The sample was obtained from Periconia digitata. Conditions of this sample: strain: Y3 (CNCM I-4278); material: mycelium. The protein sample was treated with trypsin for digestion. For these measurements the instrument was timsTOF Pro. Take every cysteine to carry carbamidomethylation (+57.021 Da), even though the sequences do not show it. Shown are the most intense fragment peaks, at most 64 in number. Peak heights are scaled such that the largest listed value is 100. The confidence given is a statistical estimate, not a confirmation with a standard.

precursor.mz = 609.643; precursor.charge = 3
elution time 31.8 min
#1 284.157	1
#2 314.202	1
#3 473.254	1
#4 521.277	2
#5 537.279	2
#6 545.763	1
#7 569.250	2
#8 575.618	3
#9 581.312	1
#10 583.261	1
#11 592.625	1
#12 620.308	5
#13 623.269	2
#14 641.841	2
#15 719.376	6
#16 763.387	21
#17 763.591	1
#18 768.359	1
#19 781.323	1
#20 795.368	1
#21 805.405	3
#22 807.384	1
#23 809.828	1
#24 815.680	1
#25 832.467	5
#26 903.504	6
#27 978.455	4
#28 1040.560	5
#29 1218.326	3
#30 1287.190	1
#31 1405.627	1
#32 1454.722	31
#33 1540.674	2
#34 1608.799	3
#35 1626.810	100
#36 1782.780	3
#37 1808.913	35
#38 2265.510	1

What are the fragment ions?
y4	473.254
y5 +F	620.308
y6 +V	719.376
y7 +L	832.467
y8 +A	903.504
y9 +H	1040.560
y11^2 +EI	641.841
y13 +GD	1454.722
y14^2 +A	763.387
y15 +T	1626.810
y15-H2O	1608.799
y15-NH3^2	805.405
b3-H2O	284.157

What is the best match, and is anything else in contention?
SLTAGDEIHALVFSPNR 99%